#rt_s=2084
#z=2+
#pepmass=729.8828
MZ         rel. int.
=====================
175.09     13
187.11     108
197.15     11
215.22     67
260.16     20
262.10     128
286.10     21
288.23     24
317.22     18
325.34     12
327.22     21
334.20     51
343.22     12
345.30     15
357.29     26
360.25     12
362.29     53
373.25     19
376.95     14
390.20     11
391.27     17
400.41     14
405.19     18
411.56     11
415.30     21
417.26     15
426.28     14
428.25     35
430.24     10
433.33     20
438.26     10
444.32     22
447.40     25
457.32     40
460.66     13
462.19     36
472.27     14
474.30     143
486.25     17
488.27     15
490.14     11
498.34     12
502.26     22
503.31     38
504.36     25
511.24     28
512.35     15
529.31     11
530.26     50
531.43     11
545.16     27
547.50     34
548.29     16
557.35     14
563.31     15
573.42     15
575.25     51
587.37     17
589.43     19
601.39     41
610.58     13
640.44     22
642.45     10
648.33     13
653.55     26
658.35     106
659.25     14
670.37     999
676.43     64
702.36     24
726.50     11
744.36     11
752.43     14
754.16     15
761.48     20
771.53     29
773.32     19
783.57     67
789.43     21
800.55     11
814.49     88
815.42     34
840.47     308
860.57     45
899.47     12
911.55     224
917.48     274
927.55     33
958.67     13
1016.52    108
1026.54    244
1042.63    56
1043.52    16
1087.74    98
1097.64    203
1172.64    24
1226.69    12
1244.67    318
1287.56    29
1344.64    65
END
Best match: TIFADAGIPVPDSR
Confidence: 0.99
Formula: C65H103N17O21; Mass error: -0.3 ppm; Explained intensity: 62%; Bonds covered: 9 of 13; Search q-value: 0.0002; Precursor neutral mass: 1457.751 Da; Order not fixed by the main ion series: T1-I2, P9-V10, P11-D12, S13-R14
Peaks accounted for: {"187.11": "a2", "215.22": "b2", "262.10": "y2", "334.20": "a3", "362.29": "b3", "415.30": "b4-H2O", "433.33": "b4", "457.32": "y4-NH3", "474.30": "y4", "530.26": "b5-H2O", "531.43": "b5-H2O M+1", "601.39": "b6-H2O", "658.35": "b7-H2O", "659.25": "b7-H2O M+1", "670.37": "y6", "676.43": "b7", "771.53": "b8-H2O", "783.57": "y7", "789.43": "b8", "840.47": "y8", "911.55": "y9", "1026.54": "y10", "1097.64": "y11", "1244.67": "y12"}

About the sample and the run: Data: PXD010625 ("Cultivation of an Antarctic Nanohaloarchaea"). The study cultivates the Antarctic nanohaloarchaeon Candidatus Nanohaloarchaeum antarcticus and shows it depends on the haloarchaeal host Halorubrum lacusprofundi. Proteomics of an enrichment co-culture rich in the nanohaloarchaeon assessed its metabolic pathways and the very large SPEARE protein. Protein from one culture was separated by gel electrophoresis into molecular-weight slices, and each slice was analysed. Conditions of this sample: run type: fraction series; organism: Candidatus Nanohaloarchaeum antarcticus with Halorubrum lacusprofundi (enrichment co-culture); material: cells (whole cell protein extract); extract: SDS-PAGE gel slice, in-gel trypsin digest; fraction: gel slice 52-95 kDa. The protease here was trypsin. Analysis was carried out on Orbitrap Fusion Lumos. MS2 resolution: low (0.5 m/z tolerance).